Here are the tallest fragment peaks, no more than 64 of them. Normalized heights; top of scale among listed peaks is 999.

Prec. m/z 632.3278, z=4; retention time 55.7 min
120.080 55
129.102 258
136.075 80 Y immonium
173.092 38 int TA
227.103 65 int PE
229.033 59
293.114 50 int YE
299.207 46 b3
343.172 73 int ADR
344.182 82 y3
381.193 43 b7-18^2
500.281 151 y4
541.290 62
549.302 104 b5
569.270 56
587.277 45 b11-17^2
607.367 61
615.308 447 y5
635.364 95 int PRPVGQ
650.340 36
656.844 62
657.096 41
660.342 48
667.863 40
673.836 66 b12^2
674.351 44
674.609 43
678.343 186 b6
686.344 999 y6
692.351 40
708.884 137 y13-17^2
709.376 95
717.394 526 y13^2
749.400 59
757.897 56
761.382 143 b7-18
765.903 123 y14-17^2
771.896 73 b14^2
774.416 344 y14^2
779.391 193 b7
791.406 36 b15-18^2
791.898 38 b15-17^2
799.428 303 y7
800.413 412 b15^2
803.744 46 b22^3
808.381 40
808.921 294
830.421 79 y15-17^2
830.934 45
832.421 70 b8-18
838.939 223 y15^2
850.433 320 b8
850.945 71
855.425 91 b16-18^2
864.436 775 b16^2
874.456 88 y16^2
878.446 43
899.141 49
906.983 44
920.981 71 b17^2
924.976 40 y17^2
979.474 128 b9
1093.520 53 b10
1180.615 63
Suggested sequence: KGLSYETAENPRPVGQLADRPEV, probability 99%
Modified residues: none
Theoretical neutral mass: 2525.2874 Da
Explained intensity: 80%
Bond coverage: 16 of 22
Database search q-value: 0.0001
Protein: Reticulon-1 (RTN1, Q16799)

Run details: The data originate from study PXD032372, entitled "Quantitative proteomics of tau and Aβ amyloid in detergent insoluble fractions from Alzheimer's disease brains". Sample origin: Homo sapiens. Sample conditions: material: frontal cortex; clinical group: Alzheimer's disease. Protease: Lys-N. Run on Orbitrap Eclipse, fragmented with HCD.